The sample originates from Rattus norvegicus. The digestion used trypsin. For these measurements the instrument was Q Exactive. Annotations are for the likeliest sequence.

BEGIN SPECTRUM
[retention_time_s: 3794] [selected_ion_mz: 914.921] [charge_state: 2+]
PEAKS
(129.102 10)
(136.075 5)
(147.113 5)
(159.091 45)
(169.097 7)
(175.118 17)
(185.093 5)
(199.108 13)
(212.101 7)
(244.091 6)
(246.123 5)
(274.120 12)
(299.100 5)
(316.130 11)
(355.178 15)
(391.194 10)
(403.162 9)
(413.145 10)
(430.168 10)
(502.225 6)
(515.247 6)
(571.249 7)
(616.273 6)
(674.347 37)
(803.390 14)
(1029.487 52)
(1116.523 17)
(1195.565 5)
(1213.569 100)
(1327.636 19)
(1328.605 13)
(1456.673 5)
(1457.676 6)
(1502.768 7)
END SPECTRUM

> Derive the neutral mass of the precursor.
1827.827 Da, i.e. (m/z − 1.00728) × 2.

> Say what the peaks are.
y11	1213.569
y9	1029.487
imm(W)	159.091
y6	674.347
y10	1116.523
y1	175.118
b3-18	355.178
y7	803.390
int SW	274.120
int WE	316.130
y3	391.194
int SWE	403.162
b2-18	169.097
int NP	212.101
b5	616.273
b4	502.225
y9^2	515.247
y13 M+1	1457.676
int EN	244.091
y13	1456.673
y11-18	1195.565
int PS	185.093
int SW-28	246.123

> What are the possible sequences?
VSWENPSPEEPSVSER
Est. probability: 99%

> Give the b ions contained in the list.
b4 and b5.

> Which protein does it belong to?
Pleckstrin homology domain containing O2 (Plekho2, D3Z9K4), residues 272 to 287 (not unique: other genes encoding it, 1).

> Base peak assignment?
The ion y11 accounts for m/z 1213.569: the last 11 residues (PSPEEPSVSER), charge 1+.

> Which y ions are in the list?
y1, y3, y6, y7, y9, y10, y11 and y13.